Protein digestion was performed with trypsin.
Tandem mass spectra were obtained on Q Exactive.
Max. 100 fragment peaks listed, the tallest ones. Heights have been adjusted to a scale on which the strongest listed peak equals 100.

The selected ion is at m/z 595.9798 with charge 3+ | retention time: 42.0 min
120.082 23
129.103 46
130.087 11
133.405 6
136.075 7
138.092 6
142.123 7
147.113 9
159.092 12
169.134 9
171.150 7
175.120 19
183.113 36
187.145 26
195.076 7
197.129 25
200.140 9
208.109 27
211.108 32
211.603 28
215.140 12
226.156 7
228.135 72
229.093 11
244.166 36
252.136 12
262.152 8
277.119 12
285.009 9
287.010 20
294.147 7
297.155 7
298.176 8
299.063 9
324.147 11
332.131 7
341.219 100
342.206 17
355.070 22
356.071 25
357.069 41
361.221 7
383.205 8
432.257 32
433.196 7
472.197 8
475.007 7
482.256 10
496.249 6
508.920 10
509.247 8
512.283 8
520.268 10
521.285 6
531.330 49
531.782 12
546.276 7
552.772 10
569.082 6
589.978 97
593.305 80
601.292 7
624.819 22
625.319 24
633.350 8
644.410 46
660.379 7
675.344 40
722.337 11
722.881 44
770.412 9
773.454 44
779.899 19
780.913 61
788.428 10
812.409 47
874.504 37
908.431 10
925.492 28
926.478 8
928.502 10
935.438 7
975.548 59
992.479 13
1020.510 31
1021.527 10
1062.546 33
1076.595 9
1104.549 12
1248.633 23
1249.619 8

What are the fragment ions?
129.103 [y1-H2O]; 130.087 [y1-NH3]; 136.075 [imm. Y]; 147.113 [y1]; 159.092 [imm. W]; 200.140 [a2]; 211.108 [b2-NH3]; 226.156 [y2-H2O]; 228.135 [b2]; 244.166 [y2]; 341.219 [y3]; 472.197 [internal-HYGN]; 482.256 [y12+++]; 512.283 [y5]; 520.268 [y13+++]; 531.782 [y9++]; 589.978 [precursor-H2O+++]; 624.819 [y10++]; 625.319 [y10++ iso1]; 633.350 [internal-PVWHI]; 675.344 [y6]; 722.881 [y12++]; 770.412 [internal-PVWHIH]; 779.899 [y13++]; 812.409 [y7]; 925.492 [y8]; 1062.546 [y9]; 1248.633 [y10]

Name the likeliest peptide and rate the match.
LNNPVWHIHYGNPPK
Estimated confidence: 0.99